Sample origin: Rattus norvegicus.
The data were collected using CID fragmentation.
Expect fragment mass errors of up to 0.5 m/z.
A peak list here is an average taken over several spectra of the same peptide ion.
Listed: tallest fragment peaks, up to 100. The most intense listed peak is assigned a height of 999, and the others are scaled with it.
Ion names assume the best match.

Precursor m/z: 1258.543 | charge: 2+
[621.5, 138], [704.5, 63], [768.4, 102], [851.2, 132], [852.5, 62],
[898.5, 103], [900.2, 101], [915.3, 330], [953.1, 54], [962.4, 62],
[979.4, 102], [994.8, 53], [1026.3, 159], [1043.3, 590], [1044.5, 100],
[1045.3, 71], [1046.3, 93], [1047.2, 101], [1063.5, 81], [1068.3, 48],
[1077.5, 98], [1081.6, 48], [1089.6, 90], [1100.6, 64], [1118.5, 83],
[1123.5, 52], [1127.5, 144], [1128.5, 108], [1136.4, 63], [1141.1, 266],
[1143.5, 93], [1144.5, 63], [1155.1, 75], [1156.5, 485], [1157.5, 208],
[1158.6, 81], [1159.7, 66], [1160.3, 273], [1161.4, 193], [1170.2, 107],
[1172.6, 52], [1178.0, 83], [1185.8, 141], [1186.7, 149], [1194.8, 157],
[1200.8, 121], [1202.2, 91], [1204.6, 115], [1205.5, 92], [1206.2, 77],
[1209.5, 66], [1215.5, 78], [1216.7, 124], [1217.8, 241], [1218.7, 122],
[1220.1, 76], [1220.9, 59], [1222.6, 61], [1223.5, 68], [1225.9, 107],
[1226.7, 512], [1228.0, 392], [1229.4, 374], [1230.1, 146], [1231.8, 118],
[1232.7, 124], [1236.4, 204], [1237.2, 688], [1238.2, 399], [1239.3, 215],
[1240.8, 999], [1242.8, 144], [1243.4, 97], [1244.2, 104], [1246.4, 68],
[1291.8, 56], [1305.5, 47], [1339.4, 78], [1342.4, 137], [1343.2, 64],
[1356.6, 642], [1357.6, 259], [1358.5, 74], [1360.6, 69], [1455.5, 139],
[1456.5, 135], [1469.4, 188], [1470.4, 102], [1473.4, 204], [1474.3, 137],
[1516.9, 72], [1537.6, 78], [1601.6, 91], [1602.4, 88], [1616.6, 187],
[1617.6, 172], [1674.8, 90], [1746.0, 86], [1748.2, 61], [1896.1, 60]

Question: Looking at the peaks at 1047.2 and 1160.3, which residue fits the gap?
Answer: The residue mass of leucine or isoleucine (L/I) is 113.1, which matches the gap of 113.1.

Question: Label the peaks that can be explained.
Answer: 768.4 = y6 | 915.3 = y7 | 1043.3 = y8 | 1156.5 = y9 | 1356.6 = y11 | 1469.4 = y12 | 1616.6 = y13 | 1127.5 = y18++ | 900.2 = b7 | 1047.2 = b8 | 1160.3 = b9 | 1360.6 = b11 | 1473.4 = b12 | 1601.6 = b13 | 1026.3 = y8-NH3 | 1339.4 = y11-NH3 | 1229.4 = b10-H2O | 1342.4 = b11-H2O | 1455.5 = b12-H2O | 1044.5 = y8 M+1 | 1157.5 = y9 M+1 | 1161.4 = b9 M+1 | 1357.6 = y11 M+1 | 1456.5 = b12-H2O M+1 | 1470.4 = y12 M+1 | 1474.3 = b12 M+1 | 1602.4 = b13 M+1 | 1617.6 = y13 M+1

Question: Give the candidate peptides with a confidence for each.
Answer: FDYEDTEFLSLLQM[Oxidation]M[Oxidation]GQM[Oxidation]NR (confidence 99%)

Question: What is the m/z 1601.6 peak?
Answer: That's b13 at m/z 1601.6, in other words the first 13 residues (FDYEDTEFLSLLQ), charge 1+.

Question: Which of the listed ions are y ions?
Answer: y6, y7, y8, y9, y11, y12, y13 and y18.

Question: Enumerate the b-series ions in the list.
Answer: b7, b8, b9, b11, b12 and b13.

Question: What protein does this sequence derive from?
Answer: Cytochrome P450 2A1 (Cyp2a1, P11711), residues 190 to 209.